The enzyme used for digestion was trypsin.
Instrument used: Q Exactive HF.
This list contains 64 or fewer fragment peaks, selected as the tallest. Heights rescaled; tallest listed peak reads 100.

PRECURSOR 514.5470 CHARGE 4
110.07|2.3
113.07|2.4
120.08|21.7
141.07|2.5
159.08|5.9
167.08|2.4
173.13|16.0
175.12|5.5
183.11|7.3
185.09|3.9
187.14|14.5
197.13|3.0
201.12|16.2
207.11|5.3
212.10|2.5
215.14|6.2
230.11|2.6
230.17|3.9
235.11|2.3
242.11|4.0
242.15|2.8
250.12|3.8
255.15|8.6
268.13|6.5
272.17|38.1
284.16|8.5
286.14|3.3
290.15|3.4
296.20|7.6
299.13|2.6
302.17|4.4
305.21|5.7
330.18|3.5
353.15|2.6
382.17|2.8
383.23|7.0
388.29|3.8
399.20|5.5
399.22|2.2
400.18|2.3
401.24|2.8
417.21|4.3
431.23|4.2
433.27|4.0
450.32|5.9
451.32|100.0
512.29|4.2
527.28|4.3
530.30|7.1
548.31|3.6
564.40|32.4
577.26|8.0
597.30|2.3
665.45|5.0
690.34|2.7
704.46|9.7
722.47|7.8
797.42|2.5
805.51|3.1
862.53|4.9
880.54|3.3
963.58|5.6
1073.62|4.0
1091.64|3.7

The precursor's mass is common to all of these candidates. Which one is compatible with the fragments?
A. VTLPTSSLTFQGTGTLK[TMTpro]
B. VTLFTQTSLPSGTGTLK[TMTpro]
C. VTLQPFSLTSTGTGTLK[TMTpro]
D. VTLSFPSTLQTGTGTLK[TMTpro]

D, sequence VTLSFPSTLQTGTGTLK[TMTpro].

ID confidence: near certain
Labelled peaks: Imm-F = 120.08; int TG-H2O = 141.07; int TG = 159.08; int PS-H2O = 167.08; a2 = 173.13; b2-H2O = 183.11; int PS = 185.09; int TL-CO = 187.14; int TL-H2O = 197.13; b2 = 201.12; int SF-CO = 207.11; int QT-H2O = 212.10; int TL = 215.14; int QT = 230.11; int SF = 235.11; int LQ = 242.15; int PST-H2O = 268.13; int TLS-H2O = 284.16; int PST = 286.14; b3-H2O = 296.20; int TLS = 302.17; whole tag = 305.21; b4-H2O = 383.23; int PSTL = 399.22; b4 = 401.24; y1 = 451.32; int PSTLQ = 527.28; b5-H2O = 530.30; b5 = 548.31; y2 = 564.40; y3 = 665.45; y4-H2O = 704.46; y4 = 722.47; y5-H2O = 805.51; y6-H2O = 862.53; y6 = 880.54; y7-H2O = 963.58; y8-H2O = 1091.64